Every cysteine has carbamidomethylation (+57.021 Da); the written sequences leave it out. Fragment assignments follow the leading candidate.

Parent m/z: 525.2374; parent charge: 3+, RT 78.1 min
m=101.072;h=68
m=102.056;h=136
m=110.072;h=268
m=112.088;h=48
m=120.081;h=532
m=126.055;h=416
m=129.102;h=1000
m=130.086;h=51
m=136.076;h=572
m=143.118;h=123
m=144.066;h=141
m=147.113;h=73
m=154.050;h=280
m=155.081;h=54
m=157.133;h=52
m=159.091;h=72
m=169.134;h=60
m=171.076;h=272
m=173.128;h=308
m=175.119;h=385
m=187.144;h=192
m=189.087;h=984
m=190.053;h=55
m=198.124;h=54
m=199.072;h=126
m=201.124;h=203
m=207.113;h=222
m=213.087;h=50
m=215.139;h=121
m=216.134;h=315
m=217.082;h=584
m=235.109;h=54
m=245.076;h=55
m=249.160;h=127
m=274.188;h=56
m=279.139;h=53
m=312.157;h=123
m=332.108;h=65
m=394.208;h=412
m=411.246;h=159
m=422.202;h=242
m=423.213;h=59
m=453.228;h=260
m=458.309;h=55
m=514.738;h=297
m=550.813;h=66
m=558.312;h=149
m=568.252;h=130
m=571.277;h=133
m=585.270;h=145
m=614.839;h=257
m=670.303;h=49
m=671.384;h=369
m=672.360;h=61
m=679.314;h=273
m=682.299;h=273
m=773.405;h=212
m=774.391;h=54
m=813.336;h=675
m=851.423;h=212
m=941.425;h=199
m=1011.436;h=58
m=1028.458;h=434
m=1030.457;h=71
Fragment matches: y(1) = 175.12; y(3) = 453.23; y(4) = 568.25; y(5) = 682.30; y(6) = 813.34; y(7) = 941.43; y(8) = 1028.46; y(8)²⁺ = 514.74; y(9)²⁺ = 571.28; y(11)²⁺ = 679.31; b(2) = 217.08; b(3) = 332.11; y(8)-NH3 = 1011.44; y(11)-H2O²⁺ = 670.30; b(2)-H2O = 199.07; a(2) = 189.09; imm E = 102.06; imm R-NH3 = 112.09; imm F = 120.08
Call: SEDTISKMNDFMR
Confidence in the match: very high, 99%
Close rivals: nothing close
Mods: none
Formula: C64H104N18O24S2
Calculated monoisotopic mass: 1572.6912 Da
Mass error: -0.5 ppm
Matched intensity: 41%
Protein's organism: Homo sapiens
Residues whose order the peaks leave open: S1-E2, F11-M12

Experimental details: The sample was obtained from Homo sapiens. Sample details: material: peripheral blood mononuclear cells; treatment: inflammatory stimulation plus dexamethasone; extract: nuclear proteins; method: Q Exactive LC-MS/MS. enzyme=trypsin. Spectra were acquired by HCD fragmentation.